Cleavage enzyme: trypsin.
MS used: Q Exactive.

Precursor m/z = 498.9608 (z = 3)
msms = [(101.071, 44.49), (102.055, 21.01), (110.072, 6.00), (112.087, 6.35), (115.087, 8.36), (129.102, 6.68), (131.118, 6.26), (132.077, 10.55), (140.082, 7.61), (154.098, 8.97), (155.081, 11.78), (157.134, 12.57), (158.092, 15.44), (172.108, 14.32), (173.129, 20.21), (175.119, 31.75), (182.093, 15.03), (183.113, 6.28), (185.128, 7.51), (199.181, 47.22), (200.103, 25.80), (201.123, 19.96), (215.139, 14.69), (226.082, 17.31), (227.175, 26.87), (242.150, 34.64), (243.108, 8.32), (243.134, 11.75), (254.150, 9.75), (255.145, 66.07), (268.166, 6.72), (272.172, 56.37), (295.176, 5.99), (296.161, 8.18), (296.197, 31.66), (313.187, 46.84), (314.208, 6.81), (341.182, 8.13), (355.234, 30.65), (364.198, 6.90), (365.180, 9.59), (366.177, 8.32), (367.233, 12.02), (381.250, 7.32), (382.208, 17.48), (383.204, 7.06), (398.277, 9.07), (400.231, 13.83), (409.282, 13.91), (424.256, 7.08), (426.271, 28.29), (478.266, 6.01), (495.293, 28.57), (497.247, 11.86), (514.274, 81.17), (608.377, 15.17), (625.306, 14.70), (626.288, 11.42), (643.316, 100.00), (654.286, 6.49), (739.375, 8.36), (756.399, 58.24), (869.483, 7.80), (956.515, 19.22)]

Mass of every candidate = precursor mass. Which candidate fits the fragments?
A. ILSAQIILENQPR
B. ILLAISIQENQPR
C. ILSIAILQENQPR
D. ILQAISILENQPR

D
Count the b and y ions that match: 9 for A, 6 for B, 7 for C and 11 for D.

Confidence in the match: 0.99
Interpreted peaks: immonium Q 101.07, immonium E 102.06, immonium R-NH3 112.09, AI-CO internal 157.13, y1-NH3 158.09, QA-CO internal 172.11, IS-CO internal 173.13, y1 175.12, IS-H2O internal 183.11, AI internal 185.13, a2 199.18, QA internal 200.10, IS internal 201.12, LE-CO internal 215.14, b2 227.18, LQ internal 242.15, NQ internal 243.11, LE internal 243.13, y2-NH3 255.15, y2 272.17, ISI-H2O internal 296.20, LQA internal 313.19, ISI internal 314.21, b3 355.23, y3-NH3 383.20, a4 398.28, y3 400.23, b4 426.27, y4-NH3 497.25, y4 514.27, b6-H2O 608.38, y5-H2O 625.31, y5-NH3 626.29, y5 643.32, y6-NH3 739.38, y6 756.40, y7 869.48, y8 956.52